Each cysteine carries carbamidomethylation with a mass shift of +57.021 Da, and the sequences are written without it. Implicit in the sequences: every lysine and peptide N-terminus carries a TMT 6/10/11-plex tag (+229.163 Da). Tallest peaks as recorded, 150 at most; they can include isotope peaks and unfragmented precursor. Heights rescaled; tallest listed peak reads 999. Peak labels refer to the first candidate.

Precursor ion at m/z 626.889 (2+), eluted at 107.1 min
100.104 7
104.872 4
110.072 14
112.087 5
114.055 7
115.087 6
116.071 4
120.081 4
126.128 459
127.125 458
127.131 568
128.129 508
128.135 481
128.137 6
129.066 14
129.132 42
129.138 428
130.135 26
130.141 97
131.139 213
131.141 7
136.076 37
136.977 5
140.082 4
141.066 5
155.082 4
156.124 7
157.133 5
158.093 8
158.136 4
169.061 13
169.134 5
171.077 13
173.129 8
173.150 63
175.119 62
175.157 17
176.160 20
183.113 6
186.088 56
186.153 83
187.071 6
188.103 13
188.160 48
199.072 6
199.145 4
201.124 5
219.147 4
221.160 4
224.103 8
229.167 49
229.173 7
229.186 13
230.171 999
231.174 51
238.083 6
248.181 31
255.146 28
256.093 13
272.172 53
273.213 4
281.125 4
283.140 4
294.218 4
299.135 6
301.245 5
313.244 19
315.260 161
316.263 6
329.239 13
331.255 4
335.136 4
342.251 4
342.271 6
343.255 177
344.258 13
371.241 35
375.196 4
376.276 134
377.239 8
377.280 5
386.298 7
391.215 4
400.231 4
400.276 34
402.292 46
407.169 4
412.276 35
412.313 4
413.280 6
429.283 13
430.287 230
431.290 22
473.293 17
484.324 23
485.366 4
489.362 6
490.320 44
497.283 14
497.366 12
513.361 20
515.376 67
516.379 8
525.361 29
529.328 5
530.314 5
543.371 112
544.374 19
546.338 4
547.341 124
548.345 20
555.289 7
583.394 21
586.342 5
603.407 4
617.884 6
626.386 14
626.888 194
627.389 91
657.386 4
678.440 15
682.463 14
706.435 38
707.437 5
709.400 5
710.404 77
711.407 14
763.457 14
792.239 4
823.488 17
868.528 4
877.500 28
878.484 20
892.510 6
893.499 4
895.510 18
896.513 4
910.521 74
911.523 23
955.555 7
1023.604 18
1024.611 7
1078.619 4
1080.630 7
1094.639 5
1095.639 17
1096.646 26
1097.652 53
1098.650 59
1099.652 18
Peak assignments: y1 376.276; y2 490.320; y3 547.341; y4 710.404; y5 823.488; y6 910.521; b1 343.255; b2 430.287; b3 543.371; b4 706.435; b5 763.457; b6 877.500; y2-NH3 473.293; y3-H2O 529.328; y3-NH3 530.314; y6-H2O 892.510; y6-NH3 893.499; b2-H2O 412.276; b3-H2O 525.361; a1 315.260; a2 402.292; a3 515.376; a4 678.440; p-H2O++ 617.884; p++ 626.888; int. SL-CO 173.129; int. SL-H2O 183.113; int. SL 201.124; int. YGN 335.136; Y immonium 136.076; cleaved tag 230.171; reporter 126.128; reporter 127.125; reporter 127.131; reporter 128.129; reporter 128.135; reporter 128.137; reporter 129.132; reporter 129.138; reporter 130.135; reporter 130.141; reporter 131.139; reporter 131.141; cleaved tag iso1 231.174; a1 iso1 316.263; b1 iso1 344.258; y1 iso1 377.280; b2-H2O iso1 413.280; b2 iso1 431.290; a3 iso1 516.379; b3 iso1 544.374; y3 iso1 548.345; p++ iso1 627.389; b4 iso1 707.437; y4 iso1 711.407; y6 iso1 911.523
Candidate: LSLYGNK (99%)
Monoisotopic mass: 1251.7593 Da
Backbone bonds with an ion: 6 of 6
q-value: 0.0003
Organism: Emiliania huxleyi
Neutral mass: 1251.763 Da
Residues whose order the peaks leave open: none

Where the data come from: The sample was obtained from Emiliania huxleyi. Proteolytic enzyme: trypsin. Acquisition: HCD on Q Exactive HF.